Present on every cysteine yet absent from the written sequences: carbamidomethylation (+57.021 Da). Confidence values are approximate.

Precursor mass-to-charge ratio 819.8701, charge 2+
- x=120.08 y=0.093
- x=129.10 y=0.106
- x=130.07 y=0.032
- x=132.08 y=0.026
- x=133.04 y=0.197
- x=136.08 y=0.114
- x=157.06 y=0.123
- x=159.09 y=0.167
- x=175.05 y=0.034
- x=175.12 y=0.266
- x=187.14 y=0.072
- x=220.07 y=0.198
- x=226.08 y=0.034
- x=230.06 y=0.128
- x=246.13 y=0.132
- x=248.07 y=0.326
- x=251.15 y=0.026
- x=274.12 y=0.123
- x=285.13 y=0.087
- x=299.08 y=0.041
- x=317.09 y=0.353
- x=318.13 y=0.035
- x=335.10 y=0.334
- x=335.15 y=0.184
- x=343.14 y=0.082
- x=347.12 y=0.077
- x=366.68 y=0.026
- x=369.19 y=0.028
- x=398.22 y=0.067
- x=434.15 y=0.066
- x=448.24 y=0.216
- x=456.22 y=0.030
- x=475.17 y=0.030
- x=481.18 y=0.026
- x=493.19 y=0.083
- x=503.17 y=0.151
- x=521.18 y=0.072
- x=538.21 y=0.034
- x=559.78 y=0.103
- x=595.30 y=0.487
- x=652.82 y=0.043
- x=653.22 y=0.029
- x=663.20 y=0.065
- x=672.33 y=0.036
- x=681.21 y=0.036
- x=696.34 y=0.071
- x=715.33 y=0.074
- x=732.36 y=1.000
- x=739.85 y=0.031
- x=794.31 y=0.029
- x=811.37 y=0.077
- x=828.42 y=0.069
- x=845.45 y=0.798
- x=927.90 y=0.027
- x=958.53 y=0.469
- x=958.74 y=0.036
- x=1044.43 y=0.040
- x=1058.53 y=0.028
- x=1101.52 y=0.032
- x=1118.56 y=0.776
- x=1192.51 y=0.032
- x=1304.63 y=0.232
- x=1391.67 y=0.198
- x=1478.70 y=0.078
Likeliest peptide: CSSWCIIHFLCR
Assignment confidence: firm, 99%
Alternative assignments: nothing close
Molecular formula: C71H107N21O18S3 | Explained intensity: 89% | Cleavages seen: 11 of 11 | Protein: Uncharacterized protein (DPMN_147992, A0A9D4FAZ6) | Organism: Dreissena polymorpha
Fragment annotation:
| m/z | ion |
|---|---|
| 732.36 | y5 |
| 845.45 | y6 |
| 1118.56 | y8 |
| 595.30 | y4 |
| 958.53 | y7 |
| 317.09 | b3-18 |
| 335.10 | b3 |
| 248.07 | b2 |
| 175.12 | y1 |
| 1304.63 | y9 |
| 448.24 | y3 |
| 1391.67 | y10 |
| 220.07 | a2 |
| 133.04 | a1 |
| 335.15 | y2 |
| 159.09 | imm. W |
| 503.17 | b4-18 |
| 246.13 | int(SW-28) |
| 230.06 | b2-18 |
| 274.12 | int(SW) |
| 559.78 | y8^2 |
| 120.08 | imm. F |
| 285.13 | int(HF) |
| 493.19 | a4 |
| 1478.70 | y11 |
| 347.12 | int(WC) |
| 811.37 | precursor-17^2 |
| 715.33 | y5-17 |
| 521.18 | b4 |
| 696.34 | y10^2 |
| 828.42 | y6-17 |
| 398.22 | int(IHF) |
| 434.15 | int(SWC) |
| 663.20 | b5-18 |
| 652.82 | y9^2 |
| 1044.43 | b8 |
| 681.21 | b5 |
| 318.13 | y2-17 |
| 1101.52 | y8-17 |
| 739.85 | y11^2 |
| 653.22 | a5 |
| 794.31 | b6 |
| 251.15 | int(IH) |

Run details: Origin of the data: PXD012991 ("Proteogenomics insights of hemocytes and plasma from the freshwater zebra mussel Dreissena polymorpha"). Derived from Dreissena polymorpha. The proteins had been digested by trypsin. For these measurements the instrument was Q Exactive.